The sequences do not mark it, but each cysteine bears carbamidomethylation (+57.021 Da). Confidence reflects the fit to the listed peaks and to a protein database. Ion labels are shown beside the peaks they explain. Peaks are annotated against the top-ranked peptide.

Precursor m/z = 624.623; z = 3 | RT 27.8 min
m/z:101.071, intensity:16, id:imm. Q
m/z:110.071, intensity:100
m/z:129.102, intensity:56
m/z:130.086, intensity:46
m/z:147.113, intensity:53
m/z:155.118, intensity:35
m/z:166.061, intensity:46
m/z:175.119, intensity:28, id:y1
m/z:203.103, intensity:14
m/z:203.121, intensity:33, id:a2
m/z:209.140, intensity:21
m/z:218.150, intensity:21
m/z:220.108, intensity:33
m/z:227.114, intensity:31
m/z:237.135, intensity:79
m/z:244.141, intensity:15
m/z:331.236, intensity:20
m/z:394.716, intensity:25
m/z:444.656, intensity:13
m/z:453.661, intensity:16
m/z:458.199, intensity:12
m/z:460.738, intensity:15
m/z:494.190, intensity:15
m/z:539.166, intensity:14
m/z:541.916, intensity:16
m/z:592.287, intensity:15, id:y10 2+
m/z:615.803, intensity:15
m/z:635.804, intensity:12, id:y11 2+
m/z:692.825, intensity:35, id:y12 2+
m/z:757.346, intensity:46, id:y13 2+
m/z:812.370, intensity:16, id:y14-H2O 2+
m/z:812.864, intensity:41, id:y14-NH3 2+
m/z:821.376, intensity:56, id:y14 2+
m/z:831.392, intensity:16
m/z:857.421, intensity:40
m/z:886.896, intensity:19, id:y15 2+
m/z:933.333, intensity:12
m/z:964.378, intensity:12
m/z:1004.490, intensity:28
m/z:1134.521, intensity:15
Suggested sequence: VMQENSSSFSDLSERR
How sure: 90%
Alternatives: none found
PTMs: none | Elemental formula: C75H122N24O30S | Monoisotopic mass: 1870.8479 Da | Observed mass: 1870.847 Da | Stretches of unproven order: S7-R15

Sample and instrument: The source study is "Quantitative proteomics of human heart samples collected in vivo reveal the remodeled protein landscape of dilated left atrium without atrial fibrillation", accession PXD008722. The sample comes from Homo sapiens. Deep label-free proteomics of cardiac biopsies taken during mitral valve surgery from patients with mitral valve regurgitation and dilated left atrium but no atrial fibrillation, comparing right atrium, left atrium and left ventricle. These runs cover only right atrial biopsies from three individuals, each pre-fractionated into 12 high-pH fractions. Recorded for this sample: material: right atrium biopsy; clinical group: mitral valve regurgitation; fraction: 2. Cleavage enzyme: trypsin. Tandem mass spectra were obtained on Q Exactive by means of HCD fragmentation.